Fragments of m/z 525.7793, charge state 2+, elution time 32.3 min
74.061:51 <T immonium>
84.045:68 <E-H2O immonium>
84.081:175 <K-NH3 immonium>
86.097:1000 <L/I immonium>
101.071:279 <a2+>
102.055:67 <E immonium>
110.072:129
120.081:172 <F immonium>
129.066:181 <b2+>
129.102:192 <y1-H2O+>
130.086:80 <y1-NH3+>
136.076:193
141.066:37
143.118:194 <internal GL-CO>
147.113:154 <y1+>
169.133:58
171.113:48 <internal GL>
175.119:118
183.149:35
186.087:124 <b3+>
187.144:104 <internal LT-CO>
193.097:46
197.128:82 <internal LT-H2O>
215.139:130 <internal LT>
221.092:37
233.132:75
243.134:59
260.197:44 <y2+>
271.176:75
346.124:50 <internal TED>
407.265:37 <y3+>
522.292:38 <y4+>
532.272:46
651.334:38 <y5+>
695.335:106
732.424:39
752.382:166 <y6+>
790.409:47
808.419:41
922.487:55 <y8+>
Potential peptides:
1. GAGLTEDFIK (0.99)
Chemical formula: C47H75N11O16
Monoisotopic mass: 1049.5393 Da
Precursor mass error: +4.5 ppm
Cleavages seen: 8 of 9
Protein match: Pyrophosphate--fructose 6-phosphate 1-phosphotransferase (pfp, A3DCA6)
Location: 375-384
Cleavage: one end was not made by the enzyme

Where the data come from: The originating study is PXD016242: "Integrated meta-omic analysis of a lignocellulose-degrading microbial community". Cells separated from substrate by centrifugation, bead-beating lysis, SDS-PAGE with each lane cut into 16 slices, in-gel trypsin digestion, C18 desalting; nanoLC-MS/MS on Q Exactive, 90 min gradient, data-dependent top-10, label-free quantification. Sample conditions: organism: SEM1b microbial consortium (Ruminiclostridium thermocellum, Coprothermobacter proteolyticus, Methanothermobacter thermautotrophicus and others); material: cells from culture; medium: spruce cellulose medium; time: 23 h. Digestion enzyme: trypsin. Instrument used: Q Exactive. Fragmentation used: HCD.